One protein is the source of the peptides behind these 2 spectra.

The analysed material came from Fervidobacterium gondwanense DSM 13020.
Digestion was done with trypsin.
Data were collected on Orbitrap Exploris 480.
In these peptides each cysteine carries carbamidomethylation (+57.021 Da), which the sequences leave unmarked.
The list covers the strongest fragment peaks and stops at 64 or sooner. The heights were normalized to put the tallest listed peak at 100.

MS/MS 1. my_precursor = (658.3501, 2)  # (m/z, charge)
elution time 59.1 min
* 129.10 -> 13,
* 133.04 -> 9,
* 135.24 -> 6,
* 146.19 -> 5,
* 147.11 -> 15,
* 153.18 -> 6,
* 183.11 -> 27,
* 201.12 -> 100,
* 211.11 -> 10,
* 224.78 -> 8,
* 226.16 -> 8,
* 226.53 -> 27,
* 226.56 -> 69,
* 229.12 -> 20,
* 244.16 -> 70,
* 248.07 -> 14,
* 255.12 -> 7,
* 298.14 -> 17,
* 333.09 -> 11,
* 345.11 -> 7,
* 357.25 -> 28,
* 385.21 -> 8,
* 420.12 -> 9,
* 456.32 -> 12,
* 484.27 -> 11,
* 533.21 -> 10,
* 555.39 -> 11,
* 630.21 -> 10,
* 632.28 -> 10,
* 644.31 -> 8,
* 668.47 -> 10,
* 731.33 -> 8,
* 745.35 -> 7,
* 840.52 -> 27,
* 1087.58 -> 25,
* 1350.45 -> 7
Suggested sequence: EVSCGDIVVLPK
P(correct): 99%
Peak annotations:
a2	201.12
y2	244.16
y3	357.25
y8	840.52
y10	1087.58
b2	229.12
b3-H2O	298.14
y1	147.11
SC internal	248.07
y1-H2O	129.10
y4	456.32
CGD internal	333.09
y5	555.39
y6	668.47
b6-H2O	630.21
b2-H2O	211.11
b5	533.21
imm(C(cam))	133.04
SCGD internal	420.12
y2-H2O	226.16

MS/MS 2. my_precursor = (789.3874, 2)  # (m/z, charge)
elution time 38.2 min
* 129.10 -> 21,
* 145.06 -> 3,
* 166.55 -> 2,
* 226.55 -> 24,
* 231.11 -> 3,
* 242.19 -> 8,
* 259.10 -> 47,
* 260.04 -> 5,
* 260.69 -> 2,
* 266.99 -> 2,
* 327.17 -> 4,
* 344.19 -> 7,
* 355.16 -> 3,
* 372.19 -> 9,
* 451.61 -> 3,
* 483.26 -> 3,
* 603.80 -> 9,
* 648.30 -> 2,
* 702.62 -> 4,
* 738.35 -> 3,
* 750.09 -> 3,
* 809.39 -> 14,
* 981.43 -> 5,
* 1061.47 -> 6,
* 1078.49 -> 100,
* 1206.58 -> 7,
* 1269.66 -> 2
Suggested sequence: SGNLKPGDAFNNTSR
P(correct): 99%
Peak annotations:
y10	1078.49
b3	259.10
y7	809.39
b4	372.19
y11^2+	603.80
LK internal	242.19
a4	344.19
y11	1206.58
y10-NH3	1061.47
y9	981.43
b2	145.06
y6	738.35
b4-NH3	355.16
a3	231.11
b5-NH3	483.26

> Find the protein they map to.
Elongation factor G (SAMN02745226_00200, A0A1M7RV98).

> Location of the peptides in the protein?
SGNLKPGDAFNNTSR (316-330), EVSCGDIVVLPK (352-363).

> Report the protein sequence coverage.
Residue count: 27 covered of 685 total (4%).